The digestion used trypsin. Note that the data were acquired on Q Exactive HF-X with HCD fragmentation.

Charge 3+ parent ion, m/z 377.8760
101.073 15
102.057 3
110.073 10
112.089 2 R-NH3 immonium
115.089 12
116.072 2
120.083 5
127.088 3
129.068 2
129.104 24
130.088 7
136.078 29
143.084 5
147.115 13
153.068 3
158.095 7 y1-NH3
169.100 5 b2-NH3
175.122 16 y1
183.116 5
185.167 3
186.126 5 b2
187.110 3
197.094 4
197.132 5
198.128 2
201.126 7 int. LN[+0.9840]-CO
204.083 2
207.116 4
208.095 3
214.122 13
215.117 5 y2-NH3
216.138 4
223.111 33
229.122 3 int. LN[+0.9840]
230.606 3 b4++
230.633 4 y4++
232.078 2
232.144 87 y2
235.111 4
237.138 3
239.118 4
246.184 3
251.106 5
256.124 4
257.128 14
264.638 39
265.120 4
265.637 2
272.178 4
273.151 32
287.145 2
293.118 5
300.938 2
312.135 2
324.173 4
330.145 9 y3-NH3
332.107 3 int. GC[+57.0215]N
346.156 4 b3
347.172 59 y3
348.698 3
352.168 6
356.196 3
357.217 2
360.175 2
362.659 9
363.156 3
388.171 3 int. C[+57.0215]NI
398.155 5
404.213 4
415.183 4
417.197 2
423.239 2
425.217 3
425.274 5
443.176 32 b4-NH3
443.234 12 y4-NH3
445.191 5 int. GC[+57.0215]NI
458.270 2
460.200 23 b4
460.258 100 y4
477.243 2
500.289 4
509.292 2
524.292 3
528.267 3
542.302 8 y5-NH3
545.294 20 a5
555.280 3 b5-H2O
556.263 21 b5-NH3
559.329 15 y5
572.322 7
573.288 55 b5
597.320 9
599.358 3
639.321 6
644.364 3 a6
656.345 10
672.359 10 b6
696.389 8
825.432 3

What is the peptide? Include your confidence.
KGC[+57.0215]NIVLN[+0.9840]GR (99%)